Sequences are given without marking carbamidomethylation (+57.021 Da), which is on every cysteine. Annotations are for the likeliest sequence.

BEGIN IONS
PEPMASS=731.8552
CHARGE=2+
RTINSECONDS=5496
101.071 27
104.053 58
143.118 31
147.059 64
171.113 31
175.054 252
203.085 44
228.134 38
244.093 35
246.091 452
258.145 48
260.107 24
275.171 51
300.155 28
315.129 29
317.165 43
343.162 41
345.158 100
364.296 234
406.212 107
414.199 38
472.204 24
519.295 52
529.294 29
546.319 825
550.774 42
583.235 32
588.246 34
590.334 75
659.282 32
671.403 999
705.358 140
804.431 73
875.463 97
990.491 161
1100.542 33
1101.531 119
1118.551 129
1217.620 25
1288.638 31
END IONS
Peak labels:
101.07	imm Q
104.05	imm M
143.12	internal AV-CO
147.06	a1
171.11	internal AV
175.05	b1
228.13	internal VQ
244.09	internal QD
246.09	b2
258.15	y2-NH3
260.11	internal MQ
275.17	y2
300.16	internal DAL
315.13	internal QDA
317.17	a3
343.16	internal VQD
345.16	b3
406.21	y3
414.20	internal AVQD
519.30	y4
550.77	y10-H2O²⁺
588.25	b5
590.33	y5
659.28	b6
705.36	y6
804.43	y7
875.46	y8
990.49	y9
1100.54	y10-H2O
1101.53	y10-NH3
1118.55	y10
1217.62	y11
Hits:
  (+43.01)-MAVQDAVDALMQK [very high]
Modified residues: carbamylation on the N-terminus | Calculated monoisotopic mass: 1461.6956 Da | Share of listed intensity explained: 53% | Protein: Ran GTPase-activating protein 1 (RANGAP1, P46060) | Position in protein: 488-500 | Species: Homo sapiens | Order not shown by the fragments: Q12-K13

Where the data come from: The sample analysed here came from Homo sapiens. Recorded for this sample: strain: U2OS; treatment: untreated; time: 0 h; extract: His10-SUMO-2 conjugate purification (denaturing). The protease used was trypsin. The method of fragmentation was HCD.